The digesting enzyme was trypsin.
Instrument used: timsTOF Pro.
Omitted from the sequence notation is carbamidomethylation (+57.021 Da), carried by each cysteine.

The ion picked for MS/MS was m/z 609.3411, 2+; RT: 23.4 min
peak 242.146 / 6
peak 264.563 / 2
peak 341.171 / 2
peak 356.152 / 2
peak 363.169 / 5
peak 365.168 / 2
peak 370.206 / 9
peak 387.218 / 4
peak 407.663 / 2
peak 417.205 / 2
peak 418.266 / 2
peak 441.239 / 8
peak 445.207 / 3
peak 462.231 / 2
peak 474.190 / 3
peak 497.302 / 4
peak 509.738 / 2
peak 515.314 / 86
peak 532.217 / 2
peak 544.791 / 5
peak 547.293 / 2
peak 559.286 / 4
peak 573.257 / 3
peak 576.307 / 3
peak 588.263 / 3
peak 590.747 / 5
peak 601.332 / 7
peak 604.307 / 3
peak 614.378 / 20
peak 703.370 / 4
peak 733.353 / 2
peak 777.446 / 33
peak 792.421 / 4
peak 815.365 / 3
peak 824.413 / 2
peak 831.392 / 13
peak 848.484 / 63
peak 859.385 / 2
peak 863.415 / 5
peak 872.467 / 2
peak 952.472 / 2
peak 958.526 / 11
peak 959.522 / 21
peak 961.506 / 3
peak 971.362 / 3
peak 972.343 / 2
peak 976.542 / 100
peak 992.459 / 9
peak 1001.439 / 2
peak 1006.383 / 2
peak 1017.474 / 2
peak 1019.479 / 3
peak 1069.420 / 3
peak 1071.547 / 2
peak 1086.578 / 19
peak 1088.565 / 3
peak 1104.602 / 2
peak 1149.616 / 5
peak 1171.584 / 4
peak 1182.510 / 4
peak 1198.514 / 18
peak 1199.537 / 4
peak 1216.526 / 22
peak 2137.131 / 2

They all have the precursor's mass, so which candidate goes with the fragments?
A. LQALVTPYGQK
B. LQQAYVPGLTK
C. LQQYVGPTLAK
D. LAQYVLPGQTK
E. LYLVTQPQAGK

Candidate B.

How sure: high
Fragment assignments: 242.146 is b2 | 370.206 is b3 | 418.266 is y4 | 441.239 is b4 | 462.231 is internal-QAYV | 497.302 is y5-H2O | 515.314 is y5 | 576.307 is a5 | 604.307 is b5 | 614.378 is y6 | 703.370 is b6 | 777.446 is y7 | 848.484 is y8 | 958.526 is y9-H2O | 959.522 is y9-NH3 | 976.542 is y9 | 1086.578 is y10-H2O | 1104.602 is y10